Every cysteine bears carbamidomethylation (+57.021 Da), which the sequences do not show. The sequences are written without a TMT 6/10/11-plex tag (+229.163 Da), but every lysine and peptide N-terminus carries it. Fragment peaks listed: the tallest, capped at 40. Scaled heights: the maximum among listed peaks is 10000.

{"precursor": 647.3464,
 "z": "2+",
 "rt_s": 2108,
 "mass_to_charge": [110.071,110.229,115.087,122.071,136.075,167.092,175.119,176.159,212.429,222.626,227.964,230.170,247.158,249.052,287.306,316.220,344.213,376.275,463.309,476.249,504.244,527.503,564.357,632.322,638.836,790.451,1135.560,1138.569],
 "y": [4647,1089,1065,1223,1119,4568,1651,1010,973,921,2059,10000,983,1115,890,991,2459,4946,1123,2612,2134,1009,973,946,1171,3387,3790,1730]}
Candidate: NCPETSK
Confidence in the match: 98%
Could also be: none
Mods: only the fixed ones | Molecular formula: C48[13C]8H94N12[15N]2O18S | Monoisotopic mass: 1292.6800 Da | Precursor mass error: -1.4 ppm | Share of listed intensity explained: 49% | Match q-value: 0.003 | Protein's organism: Drosophila melanogaster | Precursor neutral mass: 1292.678 Da | Residues whose order the peaks leave open: P3-E4
Explained peaks: 230.170 cleaved tag, 376.275 y1, 790.451 y5, 476.249 a2, 344.213 b1, 504.244 b2, 638.836 precursor-NH3++, 463.309 y2, 316.220 a1, 564.357 y3

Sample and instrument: Species of origin: Drosophila melanogaster. Experimental condition: material: embryos; time: 18-24 h after egg laying; extract: anti-HA immunoprecipitation; mixed conditions: BRWD3-HA IP and Oregon-R control IP, 3 replicates each. Digestion of the proteins employed trypsin. Acquisition details: instrument Orbitrap Fusion, fragmentation HCD.